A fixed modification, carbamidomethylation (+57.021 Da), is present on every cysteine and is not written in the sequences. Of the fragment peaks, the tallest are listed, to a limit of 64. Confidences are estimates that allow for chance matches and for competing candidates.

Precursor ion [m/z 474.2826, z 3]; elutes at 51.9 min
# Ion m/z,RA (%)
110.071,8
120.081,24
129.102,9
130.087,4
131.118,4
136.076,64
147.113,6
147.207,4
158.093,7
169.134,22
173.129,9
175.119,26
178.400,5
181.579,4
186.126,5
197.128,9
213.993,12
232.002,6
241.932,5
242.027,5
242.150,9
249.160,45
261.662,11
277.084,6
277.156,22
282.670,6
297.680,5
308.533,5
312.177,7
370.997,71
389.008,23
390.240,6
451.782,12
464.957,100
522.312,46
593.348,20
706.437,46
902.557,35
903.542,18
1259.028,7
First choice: YLLQ(deam)PVLAPLHR
How sure: secure
Formula: C68H109N17O16; Calculated monoisotopic mass: 1419.8238 Da; Error: +1.5 ppm; Intensity explained: 52%; Source protein: Transport and Golgi organization protein 6 homolog (TANGO6, Q9C0B7); Residues: 415-426; Order taken from the database: Y1-L2, P5-V6, P9-L10
Fragment annotation:
- imm(H), 110.071
- imm(Y), 136.076
- y1-NH3+, 158.093
- internal PV-CO, 169.134
- y1+, 175.119
- internal PV, 197.128
- a2+, 249.160
- y4++, 261.662
- b2+, 277.156
- y2+, 312.177
- b3+, 390.240
- y8++, 451.782
- y4+, 522.312
- y5+, 593.348
- y6+, 706.437
- y8+, 902.557

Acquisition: Sample origin: Homo sapiens. Peptides were produced with trypsin as the protease. The method of fragmentation was HCD.